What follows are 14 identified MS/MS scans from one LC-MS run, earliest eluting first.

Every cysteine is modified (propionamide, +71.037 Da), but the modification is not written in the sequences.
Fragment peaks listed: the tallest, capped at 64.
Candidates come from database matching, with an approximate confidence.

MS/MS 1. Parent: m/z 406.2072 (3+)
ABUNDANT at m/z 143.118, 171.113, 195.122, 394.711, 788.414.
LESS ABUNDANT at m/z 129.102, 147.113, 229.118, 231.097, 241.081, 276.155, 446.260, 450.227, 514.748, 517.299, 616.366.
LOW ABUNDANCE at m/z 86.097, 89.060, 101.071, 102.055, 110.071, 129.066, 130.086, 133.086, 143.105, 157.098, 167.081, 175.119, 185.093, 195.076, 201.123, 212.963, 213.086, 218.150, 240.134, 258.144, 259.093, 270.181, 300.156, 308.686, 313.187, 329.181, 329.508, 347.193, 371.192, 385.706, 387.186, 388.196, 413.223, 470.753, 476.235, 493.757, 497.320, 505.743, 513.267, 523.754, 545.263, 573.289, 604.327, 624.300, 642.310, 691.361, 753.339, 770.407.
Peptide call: AVEEPSKAEEK, near certain, 99%
Modified residues: none
Share of listed intensity explained: 69%
Cleavages seen: 9 of 10
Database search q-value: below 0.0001
Protein match: Myristoylated alanine-rich C-kinase substrate (MARCKS, P12624)
Ions assigned: [(147.113, "y1+"), (276.155, "y2+"), (476.235, "y4+"), (604.327, "y5+"), (691.361, "y6+"), (788.414, "y7+"), (394.711, "y7++"), (523.754, "y9++"), (573.289, "y10++"), (171.113, "b2+"), (300.156, "b3+"), (371.192, "b7++"), (129.102, "y1-H2O+"), (130.086, "y1-NH3+"), (258.144, "y2-H2O+"), (387.186, "y3-H2O+"), (770.407, "y7-H2O+"), (385.706, "y7-H2O++"), (450.227, "y8-H2O++"), (514.748, "y9-H2O++"), (143.118, "a2+"), (157.098, "PS-CO internal"), (167.081, "PS-H2O internal"), (185.093, "PS internal"), (201.123, "VE-CO internal"), (229.118, "VE internal"), (231.097, "EE-CO internal"), (241.081, "EE-H2O internal"), (259.093, "EE internal"), (313.187, "PSK internal"), (329.181, "KAE internal"), (513.267, "PSKAE internal"), (642.310, "PSKAEE internal"), (102.055, "immonium E")]

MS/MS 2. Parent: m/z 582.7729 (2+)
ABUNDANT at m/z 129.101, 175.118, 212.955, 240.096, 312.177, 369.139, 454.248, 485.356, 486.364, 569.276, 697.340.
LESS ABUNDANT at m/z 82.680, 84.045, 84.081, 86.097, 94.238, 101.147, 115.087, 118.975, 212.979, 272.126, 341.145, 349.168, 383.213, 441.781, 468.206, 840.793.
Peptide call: (-17.03)-QQEVQDAAHR, near certain, 99%
Modified residues: cyclisation to pyroglutamate on the N-terminus
Share of listed intensity explained: 57%
Cleavages seen: 8 of 9
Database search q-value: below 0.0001
Protein match: E3 ubiquitin/ISG15 ligase TRIM25 (TRIM25, A6QLA8)
Ions assigned: [(175.118, "y1+"), (312.177, "y2+"), (383.213, "y3+"), (454.248, "y4+"), (569.276, "y5+"), (697.340, "y6+"), (349.168, "y6++"), (240.096, "b2+"), (369.139, "b3+"), (468.206, "b4+"), (84.045, "a1+"), (341.145, "a3+")]

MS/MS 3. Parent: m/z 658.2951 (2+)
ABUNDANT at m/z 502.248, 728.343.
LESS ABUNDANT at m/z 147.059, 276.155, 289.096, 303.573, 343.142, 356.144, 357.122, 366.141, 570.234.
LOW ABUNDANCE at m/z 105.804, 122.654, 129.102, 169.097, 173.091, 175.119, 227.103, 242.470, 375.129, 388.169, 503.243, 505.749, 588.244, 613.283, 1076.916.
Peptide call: EACNVPEPEEK, very likely, 90%
Modified residues: only the fixed ones
Share of listed intensity explained: 70%
Cleavages seen: 4 of 10
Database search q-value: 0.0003
Protein match: IQ motif containing GTPase activating protein 2 (IQGAP2, A0AAA9TLU6)
Ions assigned: [(276.155, "y2+"), (502.248, "y4+"), (728.343, "y6+"), (375.129, "b3+"), (588.244, "b5+"), (129.102, "y1-H2O+"), (388.169, "y3-NH3+"), (613.283, "y5-H2O+"), (357.122, "b3-H2O+"), (570.234, "b5-H2O+"), (173.091, "a2+"), (227.103, "PE internal"), (289.096, "CN internal"), (356.144, "EPE internal")]

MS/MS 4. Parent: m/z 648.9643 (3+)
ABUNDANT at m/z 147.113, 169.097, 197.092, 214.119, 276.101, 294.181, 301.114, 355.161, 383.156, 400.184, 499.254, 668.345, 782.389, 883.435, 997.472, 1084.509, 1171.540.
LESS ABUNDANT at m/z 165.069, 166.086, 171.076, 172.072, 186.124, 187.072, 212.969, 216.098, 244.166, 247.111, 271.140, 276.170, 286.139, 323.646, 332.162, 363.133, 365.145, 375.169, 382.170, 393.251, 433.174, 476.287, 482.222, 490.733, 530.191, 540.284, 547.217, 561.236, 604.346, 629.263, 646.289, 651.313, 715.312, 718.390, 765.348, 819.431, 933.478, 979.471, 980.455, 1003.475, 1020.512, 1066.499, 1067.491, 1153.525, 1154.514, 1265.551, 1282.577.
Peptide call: VNGEVM(+15.99)QSSNTNQM(+15.99)VFK, near certain, 99%
Modified residues: oxidation on M6 and oxidation on M14
Share of listed intensity explained: 83%
Cleavages seen: 15 of 16
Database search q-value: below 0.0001
Protein match: Oxaloacetate tautomerase FAHD2A, mitochondrial (FAHD2A, F1MLX0)
Ions assigned: [(147.113, "y1+"), (294.181, "y2+"), (393.251, "y3+"), (540.284, "y4+"), (668.345, "y5+"), (782.389, "y6+"), (883.435, "y7+"), (997.472, "y8+"), (1084.509, "y9+"), (1171.540, "y10+"), (214.119, "b2+"), (271.140, "b3+"), (400.184, "b4+"), (499.254, "b5+"), (646.289, "b6+"), (276.170, "y2-H2O+"), (476.287, "y4-CH4SO+"), (604.346, "y5-CH4SO+"), (651.313, "y5-NH3+"), (718.390, "y6-CH4SO+"), (765.348, "y6-NH3+"), (819.431, "y7-CH4SO+"), (933.478, "y8-CH4SO+"), (979.471, "y8-H2O+"), (980.455, "y8-NH3+"), (490.733, "y8-NH3++"), (1020.512, "y9-CH4SO+"), (1066.499, "y9-H2O+"), (1067.491, "y9-NH3+"), (1153.525, "y10-H2O+"), (1154.514, "y10-NH3+"), (1282.577, "y11-NH3+"), (715.312, "y12-NH3++"), (197.092, "b2-NH3+"), (382.170, "b4-H2O+"), (383.156, "b4-NH3+"), (482.222, "b5-NH3+"), (629.263, "b6-NH3+"), (186.124, "a2+"), (172.072, "NG internal"), (187.072, "GE internal"), (216.098, "QS internal"), (247.111, "VM(+15.99) internal"), (276.101, "M(+15.99)Q internal"), (286.139, "GEV internal"), (301.114, "NGE internal"), (363.133, "M(+15.99)QS internal"), (375.169, "VM(+15.99)Q internal"), (433.174, "GEVM(+15.99) internal")]

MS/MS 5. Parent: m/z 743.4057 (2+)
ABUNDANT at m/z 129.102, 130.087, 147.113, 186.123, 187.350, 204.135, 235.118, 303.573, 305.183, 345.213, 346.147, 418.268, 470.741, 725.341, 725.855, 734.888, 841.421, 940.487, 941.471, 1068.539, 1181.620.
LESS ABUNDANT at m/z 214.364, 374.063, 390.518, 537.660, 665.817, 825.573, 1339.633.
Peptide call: RLQGEGAEVQLTGK, very likely, 90%
Modified residues: none
Share of listed intensity explained: 58%
Cleavages seen: 6 of 13
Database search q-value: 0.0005
Protein match: L-serine deaminase (SDSL, A5PKH5)
Ions assigned: [(147.113, "y1+"), (204.135, "y2+"), (305.183, "y3+"), (418.268, "y4+"), (841.421, "b8+"), (940.487, "b9+"), (470.741, "b9++"), (1068.539, "b10+"), (1181.620, "b11+"), (129.102, "y1-H2O+"), (130.087, "y1-NH3+"), (186.123, "y2-H2O+"), (734.888, "parent-NH3++")]

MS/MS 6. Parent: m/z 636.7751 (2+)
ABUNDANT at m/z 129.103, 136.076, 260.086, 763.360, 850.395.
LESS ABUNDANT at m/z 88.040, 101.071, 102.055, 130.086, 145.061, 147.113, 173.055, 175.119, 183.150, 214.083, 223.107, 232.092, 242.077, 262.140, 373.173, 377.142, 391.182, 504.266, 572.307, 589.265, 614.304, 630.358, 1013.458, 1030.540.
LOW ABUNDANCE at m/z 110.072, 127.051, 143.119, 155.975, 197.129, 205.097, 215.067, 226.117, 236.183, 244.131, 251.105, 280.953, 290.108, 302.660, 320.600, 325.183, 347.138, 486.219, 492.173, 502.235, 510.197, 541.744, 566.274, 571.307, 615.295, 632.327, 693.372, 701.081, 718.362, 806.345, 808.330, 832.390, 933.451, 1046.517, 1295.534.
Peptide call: DGSYSMQIEDK, near certain, 99%
Modified residues: none
Share of listed intensity explained: 66%
Cleavages seen: 9 of 10
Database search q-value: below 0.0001
Protein match: Methylcrotonoyl-CoA carboxylase subunit alpha, mitochondrial (MCCC1, E1BGC1)
Ions assigned: [(147.113, "y1+"), (262.140, "y2+"), (391.182, "y3+"), (504.266, "y4+"), (632.327, "y5+"), (763.360, "y6+"), (850.395, "y7+"), (1013.458, "y8+"), (173.055, "b2+"), (260.086, "b3+"), (129.103, "y1-H2O+"), (130.086, "y1-NH3+"), (244.131, "y2-H2O+"), (373.173, "y3-H2O+"), (615.295, "y5-NH3+"), (832.390, "y7-H2O+"), (541.744, "y9-H2O++"), (242.077, "b3-H2O+"), (492.173, "b5-H2O+"), (88.040, "a1+"), (145.061, "a2+"), (232.092, "a3+"), (347.138, "SMQ internal"), (486.219, "QIED internal"), (502.235, "MQIE internal"), (510.197, "YSMQ internal"), (101.071, "immonium Q"), (102.055, "immonium E"), (136.076, "immonium Y")]

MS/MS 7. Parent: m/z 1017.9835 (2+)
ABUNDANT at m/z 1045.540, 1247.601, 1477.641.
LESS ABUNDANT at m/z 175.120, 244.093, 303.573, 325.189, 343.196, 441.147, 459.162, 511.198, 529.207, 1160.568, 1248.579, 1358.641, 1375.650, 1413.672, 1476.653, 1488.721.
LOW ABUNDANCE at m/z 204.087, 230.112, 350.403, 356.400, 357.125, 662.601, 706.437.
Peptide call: ENMTALQSDPQQQELFR, very likely, 90%
Modified residues: none
Share of listed intensity explained: 49%
Cleavages seen: 6 of 16
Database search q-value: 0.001
Protein match: Very long-chain specific acyl-CoA dehydrogenase, mitochondrial (ACADVL, P48818)
Ions assigned: [(175.120, "y1+"), (1045.540, "y8+"), (1160.568, "y9+"), (1247.601, "y10+"), (1375.650, "y11+"), (244.093, "b2+"), (1358.641, "y11-NH3+"), (357.125, "b3-H2O+"), (529.207, "b5-H2O+")]

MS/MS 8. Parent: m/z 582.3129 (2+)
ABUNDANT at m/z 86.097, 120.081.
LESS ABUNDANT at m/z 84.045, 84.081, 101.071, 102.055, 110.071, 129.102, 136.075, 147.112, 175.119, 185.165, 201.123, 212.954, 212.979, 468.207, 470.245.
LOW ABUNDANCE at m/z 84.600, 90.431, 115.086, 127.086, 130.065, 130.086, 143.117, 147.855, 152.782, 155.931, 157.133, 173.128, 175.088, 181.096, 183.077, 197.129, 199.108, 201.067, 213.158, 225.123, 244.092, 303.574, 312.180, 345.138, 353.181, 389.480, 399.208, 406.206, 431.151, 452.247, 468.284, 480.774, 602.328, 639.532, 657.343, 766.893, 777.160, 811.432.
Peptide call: (-17.03)-QIQDLLASHR, near certain, 99%
Modified residues: cyclisation to pyroglutamate on the N-terminus
Share of listed intensity explained: 43%
Cleavages seen: 7 of 9
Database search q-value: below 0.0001
Protein match: Transforming growth factor beta receptor associated protein 1 (TGFBRAP1, A0AAA9TU88)
Ions assigned: [(175.119, "y1+"), (312.180, "y2+"), (399.208, "y3+"), (470.245, "y4+"), (811.432, "y7+"), (225.123, "b2+"), (353.181, "b3+"), (468.207, "b4+"), (84.045, "a1+"), (197.129, "a2+"), (86.097, "immonium L/I"), (101.071, "immonium Q"), (110.071, "immonium H")]

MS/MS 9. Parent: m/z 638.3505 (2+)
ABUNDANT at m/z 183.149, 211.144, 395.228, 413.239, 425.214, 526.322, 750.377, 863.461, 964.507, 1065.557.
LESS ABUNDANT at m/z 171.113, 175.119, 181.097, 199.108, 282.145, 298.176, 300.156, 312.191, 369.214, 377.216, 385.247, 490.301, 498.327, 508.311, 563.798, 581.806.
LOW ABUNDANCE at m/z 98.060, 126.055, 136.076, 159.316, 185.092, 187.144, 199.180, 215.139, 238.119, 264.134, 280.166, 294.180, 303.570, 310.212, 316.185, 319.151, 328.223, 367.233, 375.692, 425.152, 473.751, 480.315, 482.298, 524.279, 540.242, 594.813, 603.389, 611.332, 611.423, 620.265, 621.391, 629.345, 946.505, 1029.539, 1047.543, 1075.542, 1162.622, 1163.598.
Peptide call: LPTTLLPDSYR, near certain, 99%
Modified residues: none
Share of listed intensity explained: 85%
Cleavages seen: 9 of 10
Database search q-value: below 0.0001
Protein match: Aminopeptidase N (ANPEP, P79098)
Ions assigned: [(175.119, "y1+"), (425.214, "y3+"), (540.242, "y4+"), (319.151, "y5++"), (750.377, "y6+"), (375.692, "y6++"), (863.461, "y7+"), (964.507, "y8+"), (1065.557, "y9+"), (581.806, "y10++"), (211.144, "b2+"), (312.191, "b3+"), (413.239, "b4+"), (526.322, "b5+"), (620.265, "y5-NH3+"), (946.505, "y8-H2O+"), (473.751, "y8-H2O++"), (1047.543, "y9-H2O+"), (524.279, "y9-H2O++"), (294.180, "b3-H2O+"), (395.228, "b4-H2O+"), (508.311, "b5-H2O+"), (621.391, "b6-H2O+"), (183.149, "a2+"), (385.247, "a4+"), (498.327, "a5+"), (629.345, "parent-H2O++"), (171.113, "PT-CO internal"), (181.097, "PT-H2O internal"), (187.144, "TL-CO internal"), (199.108, "PT internal"), (215.139, "TL internal"), (282.145, "PTT-H2O internal"), (298.176, "TTL-H2O internal"), (300.156, "PTT internal"), (310.212, "TLL-H2O internal"), (316.185, "TTL internal"), (328.223, "TLL internal"), (136.076, "immonium Y")]

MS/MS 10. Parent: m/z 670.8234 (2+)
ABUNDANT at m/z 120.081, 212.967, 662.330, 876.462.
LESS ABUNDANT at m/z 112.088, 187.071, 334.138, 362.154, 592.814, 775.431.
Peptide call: ADFMTLGLSEEK, very likely, 90%
Modified residues: none
Share of listed intensity explained: 66%
Cleavages seen: 4 of 11
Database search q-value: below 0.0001
Protein match: COMM domain-containing protein 7 (COMMD7, Q3MHX1)
Ions assigned: [(662.330, "y6+"), (876.462, "y8+"), (187.071, "b2+"), (334.138, "b3+"), (120.081, "immonium F")]

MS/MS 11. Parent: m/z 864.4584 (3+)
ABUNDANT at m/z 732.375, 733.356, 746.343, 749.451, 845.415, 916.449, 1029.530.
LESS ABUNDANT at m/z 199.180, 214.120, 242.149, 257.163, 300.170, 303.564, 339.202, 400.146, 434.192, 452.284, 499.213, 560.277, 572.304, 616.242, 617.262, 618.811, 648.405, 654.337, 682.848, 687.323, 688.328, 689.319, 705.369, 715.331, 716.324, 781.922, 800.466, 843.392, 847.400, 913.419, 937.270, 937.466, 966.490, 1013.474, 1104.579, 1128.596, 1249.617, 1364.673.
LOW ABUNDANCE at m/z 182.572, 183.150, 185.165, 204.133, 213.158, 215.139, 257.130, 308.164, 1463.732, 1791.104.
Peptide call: LPQLPVTPGM(+15.99)EGAGVVIAVGEGVNDR, very likely, 90%
Modified residues: oxidation on M10
Share of listed intensity explained: 49%
Cleavages seen: 12 of 25
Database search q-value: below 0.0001
Protein match: Synaptic vesicle membrane protein VAT-1 homolog (VAT1, F1MUP9)
Ions assigned: [(560.277, "y5+"), (689.319, "y6+"), (746.343, "y7+"), (845.415, "y8+"), (916.449, "y9+"), (1029.530, "y10+"), (1128.596, "y11+"), (339.202, "b3+"), (452.284, "b4+"), (648.405, "b6+"), (749.451, "b7+"), (1364.673, "b14+"), (183.150, "a2+"), (185.165, "VI-CO internal"), (213.158, "VI internal"), (214.120, "VN internal"), (242.149, "QL internal")]

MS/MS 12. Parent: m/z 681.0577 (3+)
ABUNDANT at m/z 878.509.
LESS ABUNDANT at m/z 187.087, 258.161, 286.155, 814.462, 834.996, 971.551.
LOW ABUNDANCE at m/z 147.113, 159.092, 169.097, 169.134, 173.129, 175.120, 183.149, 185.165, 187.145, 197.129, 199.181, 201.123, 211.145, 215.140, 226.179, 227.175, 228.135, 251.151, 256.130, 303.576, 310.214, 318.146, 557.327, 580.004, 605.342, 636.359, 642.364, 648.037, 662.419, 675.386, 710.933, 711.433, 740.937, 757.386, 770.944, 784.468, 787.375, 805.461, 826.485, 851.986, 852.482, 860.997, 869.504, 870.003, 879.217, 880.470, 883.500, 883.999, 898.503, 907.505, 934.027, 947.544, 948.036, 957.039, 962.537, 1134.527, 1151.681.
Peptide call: VWSTFLRPELVRPALEK, near certain, 99%
Modified residues: none
Share of listed intensity explained: 71%
Cleavages seen: 9 of 16
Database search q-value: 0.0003
Protein match: NADP-dependent oxidoreductase domain-containing protein (LOC527068, A0AAA9SSS7)
Ions assigned: [(147.113, "y1+"), (557.327, "y5+"), (1151.681, "y10+"), (710.933, "y12++"), (784.468, "y13++"), (834.996, "y14++"), (878.509, "y15++"), (971.551, "y16++"), (648.037, "y16+++"), (286.155, "b2+"), (883.500, "b15++"), (948.036, "b16++"), (826.485, "y14-NH3++"), (869.504, "y15-H2O++"), (870.003, "y15-NH3++"), (962.537, "y16-H2O++"), (258.161, "a2+"), (675.386, "parent-NH3+++"), (169.097, "PA internal"), (159.092, "immonium W"), (711.433, "y12++ iso1"), (883.999, "b15++ iso1")]

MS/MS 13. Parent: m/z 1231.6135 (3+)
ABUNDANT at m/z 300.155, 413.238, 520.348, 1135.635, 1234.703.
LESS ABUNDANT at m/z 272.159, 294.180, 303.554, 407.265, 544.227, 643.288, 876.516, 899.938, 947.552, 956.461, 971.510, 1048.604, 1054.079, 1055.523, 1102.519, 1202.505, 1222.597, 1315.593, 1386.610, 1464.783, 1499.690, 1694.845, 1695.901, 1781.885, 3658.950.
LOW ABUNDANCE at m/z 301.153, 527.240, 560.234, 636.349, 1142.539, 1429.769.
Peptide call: DAILPTETDVSLDEDLALSTETEVSTAQDILLFK, very likely, 90%
Modified residues: none
Share of listed intensity explained: 69%
Cleavages seen: 14 of 33
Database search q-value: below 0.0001
Protein match: Microtubule-associated protein 4 (MAP4, P36225)
Ions assigned: [(294.180, "y2+"), (407.265, "y3+"), (520.348, "y4+"), (876.516, "y7+"), (947.552, "y8+"), (1048.604, "y9+"), (1135.635, "y10+"), (1234.703, "y11+"), (1464.783, "y13+"), (300.155, "b3+"), (413.238, "b4+"), (956.461, "b9+"), (1055.523, "b10+"), (1499.690, "b14+"), (272.159, "a3+"), (544.227, "PTETD internal"), (643.288, "PTETDV internal")]

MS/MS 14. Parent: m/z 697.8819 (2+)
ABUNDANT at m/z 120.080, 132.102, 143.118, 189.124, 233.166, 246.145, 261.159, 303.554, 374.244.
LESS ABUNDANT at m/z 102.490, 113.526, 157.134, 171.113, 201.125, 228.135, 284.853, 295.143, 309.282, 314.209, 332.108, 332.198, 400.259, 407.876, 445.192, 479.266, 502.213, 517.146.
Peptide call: FLLAFLTDDLGGL, very likely, 90%
Modified residues: none
Share of listed intensity explained: 64%
Cleavages seen: 5 of 12
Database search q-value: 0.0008
Protein match: Caspase recruitment domain-containing protein 19 (CARD19, Q58D91)
Ions assigned: [(132.102, "y1+"), (189.124, "y2+"), (246.145, "y3+"), (261.159, "b2+"), (374.244, "b3+"), (171.113, "y2-H2O+"), (228.135, "y3-H2O+"), (233.166, "a2+"), (332.108, "TDD internal"), (332.198, "LAF internal"), (445.192, "LTDD internal"), (120.080, "immonium F")]

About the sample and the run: Organism(s): Bos taurus. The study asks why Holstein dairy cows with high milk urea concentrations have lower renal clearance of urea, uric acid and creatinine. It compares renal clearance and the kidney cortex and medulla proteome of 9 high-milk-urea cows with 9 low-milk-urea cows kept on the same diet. Recorded for this sample: strain: German Holstein; material: kidney cortex and medulla; medium: total mixed ration, 15% crude protein. Protease: trypsin. MS used: Q Exactive HF.